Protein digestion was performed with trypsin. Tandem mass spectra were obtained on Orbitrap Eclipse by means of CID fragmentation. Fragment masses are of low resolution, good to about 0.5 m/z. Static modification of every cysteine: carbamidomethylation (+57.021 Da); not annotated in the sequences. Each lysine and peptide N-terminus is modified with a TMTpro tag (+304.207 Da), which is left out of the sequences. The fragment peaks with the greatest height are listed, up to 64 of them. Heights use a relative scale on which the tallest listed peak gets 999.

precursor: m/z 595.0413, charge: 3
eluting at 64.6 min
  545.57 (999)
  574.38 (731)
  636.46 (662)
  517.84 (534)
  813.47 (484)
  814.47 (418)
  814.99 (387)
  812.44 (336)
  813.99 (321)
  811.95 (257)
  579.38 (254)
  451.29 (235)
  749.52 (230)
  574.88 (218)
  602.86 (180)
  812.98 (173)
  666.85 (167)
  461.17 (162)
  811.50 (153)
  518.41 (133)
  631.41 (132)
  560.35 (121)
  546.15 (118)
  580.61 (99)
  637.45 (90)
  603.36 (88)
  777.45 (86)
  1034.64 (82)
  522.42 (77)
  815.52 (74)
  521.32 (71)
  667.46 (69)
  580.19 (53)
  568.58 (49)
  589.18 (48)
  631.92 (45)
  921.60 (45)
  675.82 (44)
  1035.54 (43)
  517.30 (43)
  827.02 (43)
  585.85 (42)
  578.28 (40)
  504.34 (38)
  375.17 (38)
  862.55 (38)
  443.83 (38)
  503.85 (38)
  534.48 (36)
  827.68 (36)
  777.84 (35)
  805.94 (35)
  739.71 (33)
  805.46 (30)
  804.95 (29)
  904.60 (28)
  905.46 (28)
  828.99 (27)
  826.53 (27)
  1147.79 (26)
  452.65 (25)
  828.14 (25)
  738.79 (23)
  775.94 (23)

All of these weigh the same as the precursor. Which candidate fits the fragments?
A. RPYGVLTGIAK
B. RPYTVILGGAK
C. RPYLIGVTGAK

Answer: B
Matching the b and y ions to the spectrum gives 7 for A, 16 for B and 7 for C.

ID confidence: secure
Fragment annotation: {"375.17": "y(5)++", "451.29": "y(1)+", "461.17": "b(5)++ or b(1)+", "504.34": "y(2)-H2O+", "517.84": "b(6)++", "522.42": "y(2)+", "574.38": "b(7)++", "579.38": "y(3)+", "580.19": "y(3)+ 13C", "602.86": "b(8)++", "631.41": "b(9)++", "636.46": "y(4)+", "637.45": "y(4)+ 13C", "666.85": "b(10)++", "749.52": "y(5)+", "805.46": "b(4)-NH3+", "862.55": "y(6)+", "921.60": "b(5)+", "1034.64": "b(6)+", "1035.54": "b(6)+ 13C", "1147.79": "b(7)+"}